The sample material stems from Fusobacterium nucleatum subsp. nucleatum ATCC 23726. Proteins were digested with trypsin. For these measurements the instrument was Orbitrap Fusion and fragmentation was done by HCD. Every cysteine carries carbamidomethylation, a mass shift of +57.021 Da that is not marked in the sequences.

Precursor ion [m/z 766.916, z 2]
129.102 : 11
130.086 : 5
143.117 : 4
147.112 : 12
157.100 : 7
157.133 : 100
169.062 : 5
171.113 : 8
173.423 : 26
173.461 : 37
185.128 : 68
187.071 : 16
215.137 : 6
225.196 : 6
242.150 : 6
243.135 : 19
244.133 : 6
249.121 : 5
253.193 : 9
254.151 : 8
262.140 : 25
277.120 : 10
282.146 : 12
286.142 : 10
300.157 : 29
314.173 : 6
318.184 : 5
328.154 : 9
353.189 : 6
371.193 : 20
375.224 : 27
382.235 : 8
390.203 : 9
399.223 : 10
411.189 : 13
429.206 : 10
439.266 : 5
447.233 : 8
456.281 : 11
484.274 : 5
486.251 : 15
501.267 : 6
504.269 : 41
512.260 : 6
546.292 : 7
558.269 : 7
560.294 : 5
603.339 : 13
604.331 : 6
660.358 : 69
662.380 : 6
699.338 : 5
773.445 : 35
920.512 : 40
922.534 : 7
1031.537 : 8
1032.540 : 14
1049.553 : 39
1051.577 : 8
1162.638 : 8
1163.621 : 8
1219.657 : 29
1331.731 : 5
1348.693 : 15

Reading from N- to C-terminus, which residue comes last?
K (lysine).

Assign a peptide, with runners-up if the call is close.
  ALEGLEFLGVELDK (99%)

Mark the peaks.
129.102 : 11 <y1-H2O>
130.086 : 5 <y1-NH3>
143.117 : 4 <int(GL-CO)>
147.112 : 12 <y1>
157.100 : 7 <?>
157.133 : 100 <a2>
169.062 : 5 <int(EG-H2O)>
171.113 : 8 <int(GL)>
173.423 : 26 <?>
173.461 : 37 <?>
185.128 : 68 <b2>
187.071 : 16 <int(EG)>
215.137 : 6 <?>
225.196 : 6 <?>
242.150 : 6 <?>
243.135 : 19 <int(LE)>
244.133 : 6 <y2-H2O>
249.121 : 5 <?>
253.193 : 9 <?>
254.151 : 8 <?>
262.140 : 25 <y2>
277.120 : 10 <int(EF)>
282.146 : 12 <int(LEG-H2O)>
286.142 : 10 <int(GVE)>
300.157 : 29 <int(LEG)>
314.173 : 6 <b3>
318.184 : 5 <int(FLG)>
328.154 : 9 <?>
353.189 : 6 <?>
371.193 : 20 <b4>
375.224 : 27 <y3>
382.235 : 8 <?>
390.203 : 9 <int(LEF)>
399.223 : 10 <int(LGVE)>
411.189 : 13 <?>
429.206 : 10 <?>
439.266 : 5 <?>
447.233 : 8 <?>
456.281 : 11 <a5>
484.274 : 5 <b5>
486.251 : 15 <y4-H2O>
501.267 : 6 <?>
504.269 : 41 <y4>
512.260 : 6 <?>
546.292 : 7 <?>
558.269 : 7 <?>
560.294 : 5 <?>
603.339 : 13 <y5>
604.331 : 6 <?>
660.358 : 69 <y6>
662.380 : 6 <?>
699.338 : 5 <?>
773.445 : 35 <y7>
920.512 : 40 <y8>
922.534 : 7 <?>
1031.537 : 8 <y9-H2O>
1032.540 : 14 <y9-NH3>
1049.553 : 39 <y9>
1051.577 : 8 <?>
1162.638 : 8 <y10>
1163.621 : 8 <?>
1219.657 : 29 <y11>
1331.731 : 5 <?>
1348.693 : 15 <y12>